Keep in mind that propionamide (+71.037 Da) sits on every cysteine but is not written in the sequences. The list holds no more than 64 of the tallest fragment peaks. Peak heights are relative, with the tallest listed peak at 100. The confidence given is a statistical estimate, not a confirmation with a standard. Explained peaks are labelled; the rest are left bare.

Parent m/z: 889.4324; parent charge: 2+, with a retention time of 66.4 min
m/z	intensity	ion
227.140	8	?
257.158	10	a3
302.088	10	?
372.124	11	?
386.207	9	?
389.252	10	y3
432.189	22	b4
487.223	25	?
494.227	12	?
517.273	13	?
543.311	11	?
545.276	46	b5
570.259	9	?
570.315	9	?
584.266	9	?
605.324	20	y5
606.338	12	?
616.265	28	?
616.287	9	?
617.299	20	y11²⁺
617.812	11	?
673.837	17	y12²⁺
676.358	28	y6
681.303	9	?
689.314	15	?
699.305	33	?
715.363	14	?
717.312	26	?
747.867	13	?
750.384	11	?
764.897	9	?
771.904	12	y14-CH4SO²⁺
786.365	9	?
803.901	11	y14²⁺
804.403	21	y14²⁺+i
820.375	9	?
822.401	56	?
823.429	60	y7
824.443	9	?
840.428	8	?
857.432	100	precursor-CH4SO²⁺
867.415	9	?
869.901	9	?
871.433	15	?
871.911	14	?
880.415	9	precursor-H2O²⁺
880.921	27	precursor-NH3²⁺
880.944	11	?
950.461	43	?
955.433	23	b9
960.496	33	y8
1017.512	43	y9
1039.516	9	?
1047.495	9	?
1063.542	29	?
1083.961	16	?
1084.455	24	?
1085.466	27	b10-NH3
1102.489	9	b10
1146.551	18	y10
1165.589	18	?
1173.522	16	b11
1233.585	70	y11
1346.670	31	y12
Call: GNLM[+15.9949]ISEGHFASETIR
Confidence: confident, 99%
Elemental formula: C75H120N22O26S
Mass error: +2.1 ppm
Matched intensity: 53%
Bonds covered: 10 of 15
Source protein: Spectrin alpha chain, non-erythrocytic 1 (SPTAN1, Q13813)
Protein positions: 106-121
Taxon: Homo sapiens
Observed mass: 1776.850 Da

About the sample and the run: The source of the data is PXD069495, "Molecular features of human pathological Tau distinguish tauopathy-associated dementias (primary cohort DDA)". Origin (species): Homo sapiens. Sample details: material: cerebral cortex; clinical group: chronic traumatic encephalopathy; extract: sarkosyl-insoluble fraction. enzyme=trypsin. MS instrument: timsTOF Pro.